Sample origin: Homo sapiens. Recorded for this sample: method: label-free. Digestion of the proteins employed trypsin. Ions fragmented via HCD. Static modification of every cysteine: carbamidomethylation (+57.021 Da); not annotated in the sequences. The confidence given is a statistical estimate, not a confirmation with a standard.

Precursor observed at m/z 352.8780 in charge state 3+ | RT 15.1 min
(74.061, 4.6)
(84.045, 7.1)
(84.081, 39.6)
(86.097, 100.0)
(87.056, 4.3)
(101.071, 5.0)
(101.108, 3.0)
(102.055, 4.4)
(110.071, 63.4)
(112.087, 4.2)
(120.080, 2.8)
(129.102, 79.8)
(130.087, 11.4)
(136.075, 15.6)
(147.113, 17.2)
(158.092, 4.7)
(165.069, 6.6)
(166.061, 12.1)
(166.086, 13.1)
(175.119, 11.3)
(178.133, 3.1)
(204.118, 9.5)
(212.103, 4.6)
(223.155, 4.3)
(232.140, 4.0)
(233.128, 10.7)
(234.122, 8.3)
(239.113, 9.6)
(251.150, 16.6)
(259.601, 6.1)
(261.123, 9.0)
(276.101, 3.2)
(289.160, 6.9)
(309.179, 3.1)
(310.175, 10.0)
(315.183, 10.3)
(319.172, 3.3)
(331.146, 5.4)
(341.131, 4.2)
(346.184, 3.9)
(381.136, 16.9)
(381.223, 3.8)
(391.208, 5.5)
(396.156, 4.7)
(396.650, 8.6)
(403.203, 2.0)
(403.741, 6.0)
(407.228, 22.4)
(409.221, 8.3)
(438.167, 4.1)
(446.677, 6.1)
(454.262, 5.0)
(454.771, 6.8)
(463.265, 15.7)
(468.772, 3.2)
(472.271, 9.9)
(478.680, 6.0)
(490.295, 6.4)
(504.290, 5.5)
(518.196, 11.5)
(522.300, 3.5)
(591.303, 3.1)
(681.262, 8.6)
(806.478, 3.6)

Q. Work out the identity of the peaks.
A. 147.11 is y1 +K, 74.06 is y1^2+, 310.18 is y2 +Y, 407.23 is y3 +P, 204.12 is y3^2+, 806.48 is y7, 403.74 is y7^2+, 472.27 is y8^2+ +H, 315.18 is y8^3+, 251.15 is b2 +IH, 409.22 is b4 +TG, 522.30 is b5 +I, 129.10 is y1-H2O, 130.09 is y1-NH3, 463.27 is y8-H2O^2+, 391.21 is b4-H2O, 504.29 is b5-H2O, 223.16 is a2, 381.22 is a4, 233.13 is int. PY-CO, 239.11 is int. HT, 261.12 is int. PY, 84.08 is imm K-NH3, 86.10 is imm L/I, 101.11 is imm K, 110.07 is imm H, 136.08 is imm Y

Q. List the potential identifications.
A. {"IHTGIKPYK": "90%", "LHTGIKPYK": "10%"}